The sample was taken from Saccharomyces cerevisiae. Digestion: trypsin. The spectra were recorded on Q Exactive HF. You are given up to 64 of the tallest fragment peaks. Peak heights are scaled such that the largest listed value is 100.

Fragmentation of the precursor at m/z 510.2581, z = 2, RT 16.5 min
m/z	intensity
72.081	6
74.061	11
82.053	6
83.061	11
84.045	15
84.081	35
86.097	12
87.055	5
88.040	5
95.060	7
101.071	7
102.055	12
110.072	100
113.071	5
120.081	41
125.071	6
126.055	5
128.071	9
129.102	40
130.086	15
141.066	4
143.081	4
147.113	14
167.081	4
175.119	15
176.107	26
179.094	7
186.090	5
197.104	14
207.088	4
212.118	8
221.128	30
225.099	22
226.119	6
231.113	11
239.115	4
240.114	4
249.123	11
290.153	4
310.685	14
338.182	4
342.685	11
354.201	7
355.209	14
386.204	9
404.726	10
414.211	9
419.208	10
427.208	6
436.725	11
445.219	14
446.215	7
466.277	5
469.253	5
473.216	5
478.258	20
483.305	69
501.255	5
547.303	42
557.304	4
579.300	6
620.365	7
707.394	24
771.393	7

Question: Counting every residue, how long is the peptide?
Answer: Residues: 8.

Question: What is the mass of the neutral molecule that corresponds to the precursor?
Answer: Multiplying (m/z − 1.00728) by 2 gives a neutral mass of 1018.502 Da.

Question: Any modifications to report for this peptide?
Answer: Yes, the peptide is modified: oxidation on M6.

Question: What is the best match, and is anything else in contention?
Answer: FTSHPM(+15.99)RK (very high)

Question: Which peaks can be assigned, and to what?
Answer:
T immonium: 74.061
K-NH3 immonium: 84.081
H immonium: 110.072
F immonium: 120.081
y1-H2O: 129.102
y1-NH3: 130.086
y1: 147.113
a2: 221.128
b2-H2O: 231.113
b2: 249.123
y5-CH4SO++: 310.685
y5++: 342.685
y6-CH4SO++: 354.201
y6++: 386.204
y7-CH4SO++: 404.726
y7++: 436.725
a4: 445.219
b4: 473.216
prec-CH4SO++: 478.258
y4-CH4SO: 483.305
prec-H2O++: 501.255
y4: 547.303
y5-CH4SO: 620.365
y6-CH4SO: 707.394
y6: 771.393

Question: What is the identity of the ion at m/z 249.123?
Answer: The peak at m/z 249.123 is assigned to b2, which represents the first 2 residues (FT), charge 1+.

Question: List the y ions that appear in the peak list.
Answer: y1, y4, y5, y6 and y7.

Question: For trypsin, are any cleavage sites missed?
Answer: 1 altogether: after R7.